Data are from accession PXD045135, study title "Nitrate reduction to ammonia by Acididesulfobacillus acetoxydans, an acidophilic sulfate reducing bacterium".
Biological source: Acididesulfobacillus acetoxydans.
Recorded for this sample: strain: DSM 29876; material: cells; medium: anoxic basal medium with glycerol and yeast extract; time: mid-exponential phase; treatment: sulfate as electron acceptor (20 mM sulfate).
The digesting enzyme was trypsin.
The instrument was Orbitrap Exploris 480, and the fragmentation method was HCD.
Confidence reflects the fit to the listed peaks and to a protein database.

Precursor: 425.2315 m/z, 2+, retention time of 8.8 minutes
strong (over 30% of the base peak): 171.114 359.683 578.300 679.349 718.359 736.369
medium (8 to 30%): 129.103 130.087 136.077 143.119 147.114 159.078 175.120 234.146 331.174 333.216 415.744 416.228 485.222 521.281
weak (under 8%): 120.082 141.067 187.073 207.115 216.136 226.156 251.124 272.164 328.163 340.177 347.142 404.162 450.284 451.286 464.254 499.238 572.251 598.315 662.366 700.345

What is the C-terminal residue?
Lysine (K).

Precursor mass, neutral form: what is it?
That works out to 848.448 Da: (m/z − 1.00728) × 2.

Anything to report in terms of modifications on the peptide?
No reportable modification.

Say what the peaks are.
y1+ +K: 147.114
y2+ +S: 234.146
y3+ +V: 333.216
y4+ +M: 464.254
y5+ +G: 521.281
y6+ +G: 578.300
y7+ +T: 679.349
y7++: 340.177
y8+ +G: 736.369
b2+ +LG: 171.114
b3+ +T: 272.164
y1-H2O+: 129.103
y1-NH3+: 130.087
y2-H2O+: 216.136
y7-H2O++: 331.174
y8-H2O+: 718.359
y8-H2O++: 359.683
b6-H2O+: 499.238
a2+: 143.119
parent-H2O++: 416.228
internal-GT-H2O: 141.067
internal-GT: 159.078
internal-TGGM: 347.142

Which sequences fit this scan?
LGTGGMVSK (very high)